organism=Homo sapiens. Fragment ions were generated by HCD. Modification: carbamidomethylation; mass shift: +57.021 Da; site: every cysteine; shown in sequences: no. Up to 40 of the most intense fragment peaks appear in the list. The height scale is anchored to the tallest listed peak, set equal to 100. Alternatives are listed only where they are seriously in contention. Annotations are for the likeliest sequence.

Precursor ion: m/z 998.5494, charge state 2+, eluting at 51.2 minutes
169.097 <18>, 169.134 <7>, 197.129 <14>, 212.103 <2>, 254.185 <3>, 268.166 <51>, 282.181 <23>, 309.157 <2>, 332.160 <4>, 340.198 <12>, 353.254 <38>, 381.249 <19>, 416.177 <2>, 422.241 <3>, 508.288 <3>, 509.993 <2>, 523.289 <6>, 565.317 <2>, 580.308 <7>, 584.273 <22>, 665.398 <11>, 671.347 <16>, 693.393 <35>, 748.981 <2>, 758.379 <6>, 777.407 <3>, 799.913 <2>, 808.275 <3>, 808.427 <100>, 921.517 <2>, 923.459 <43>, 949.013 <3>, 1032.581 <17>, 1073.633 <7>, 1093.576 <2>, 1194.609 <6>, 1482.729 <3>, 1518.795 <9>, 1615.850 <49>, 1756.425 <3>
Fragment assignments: y3 +YSF = 416.177 | y5 +PA = 584.273 | y9 = 923.459 | y11 +GI = 1093.576 | y12 +T = 1194.609 | y15 +PNL = 1518.795 | y16 +P = 1615.850 | y16(2+) = 808.427 | y19(2+) +PAI = 949.013 | b2 +VP = 197.129 | b3 +A = 268.166 | b4 +I = 381.249 | b11 = 1073.633 | y16-NH3(2+) = 799.913 | a2 = 169.134 | a4 = 353.254 | PA internal = 169.097 | PN internal = 212.103 | PAI internal = 282.181 | PPN internal = 309.157 | PAY internal = 332.160 | PGGK internal = 340.198 | IPPN internal = 422.241 | PGGKPA internal = 508.288 | PPNLT internal = 523.289 | PPNLTG internal = 580.308
Possible peptides:
1) VPAIPPNLTGIPGGKPAYSF 99%
Mods: none
Calculated monoisotopic mass: 1995.0829 Da
Error: +0.7 ppm
Matched intensity: 80%
Bonds covered: 10 of 19
From protein: Transducin-like enhancer protein 4 (TLE4, Q04727)
Location: 432-451
Organism: Homo sapiens
Order taken from the database: P6-L8, G10-I11, P12-K15, P16-A17, Y18-F20